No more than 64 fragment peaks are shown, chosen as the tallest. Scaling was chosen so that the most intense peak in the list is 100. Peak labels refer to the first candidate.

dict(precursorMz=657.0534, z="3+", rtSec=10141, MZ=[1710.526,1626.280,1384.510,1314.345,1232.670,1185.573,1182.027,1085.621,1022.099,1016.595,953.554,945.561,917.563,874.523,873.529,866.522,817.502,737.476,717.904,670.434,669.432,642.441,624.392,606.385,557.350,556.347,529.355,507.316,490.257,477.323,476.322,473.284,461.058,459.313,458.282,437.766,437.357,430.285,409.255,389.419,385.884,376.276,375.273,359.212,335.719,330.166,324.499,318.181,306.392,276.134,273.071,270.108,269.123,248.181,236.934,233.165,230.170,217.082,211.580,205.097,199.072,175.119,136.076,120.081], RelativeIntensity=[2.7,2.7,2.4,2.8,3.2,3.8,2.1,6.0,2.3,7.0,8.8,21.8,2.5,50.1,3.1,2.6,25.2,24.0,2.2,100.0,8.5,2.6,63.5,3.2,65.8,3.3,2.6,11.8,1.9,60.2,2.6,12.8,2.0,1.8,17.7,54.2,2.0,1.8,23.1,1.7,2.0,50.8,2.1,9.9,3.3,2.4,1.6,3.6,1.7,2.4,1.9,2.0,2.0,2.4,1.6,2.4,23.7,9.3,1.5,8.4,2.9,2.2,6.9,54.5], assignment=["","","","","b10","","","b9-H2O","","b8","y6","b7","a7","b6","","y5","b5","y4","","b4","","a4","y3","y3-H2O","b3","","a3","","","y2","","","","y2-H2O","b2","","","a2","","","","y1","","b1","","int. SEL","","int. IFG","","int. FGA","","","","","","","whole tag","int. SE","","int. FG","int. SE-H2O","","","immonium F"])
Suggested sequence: [TMT6plex]-EVVIFGAASELFTK[TMT6plex] [0.99]
PTMs: a TMT 6/10/11-plex tag on the N-terminus and a TMT 6/10/11-plex tag on K14
Elemental formula: C87[13C]8H151N17[15N]2O25
Precursor error: +2.3 ppm
Matched intensity: 78%
Protein match: Hydroxymethylglutaryl-CoA lyase, mitochondrial (HMGCL, P35914)
Taxon: Homo sapiens
Neutral mass: 1968.138 Da
Residues whose order the peaks leave open: none

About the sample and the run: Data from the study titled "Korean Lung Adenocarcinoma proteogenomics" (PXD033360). The origin of the sample is Homo sapiens. Conditions of this sample: material: lung tissue; clinical group: never-smoker lung adenocarcinoma without EGFR or ALK alteration; extract: tryptic peptides, high-pH reversed-phase fraction, global proteome; fraction: 12. Digestion: trypsin. Spectra were acquired by HCD fragmentation; the instrument was Q Exactive.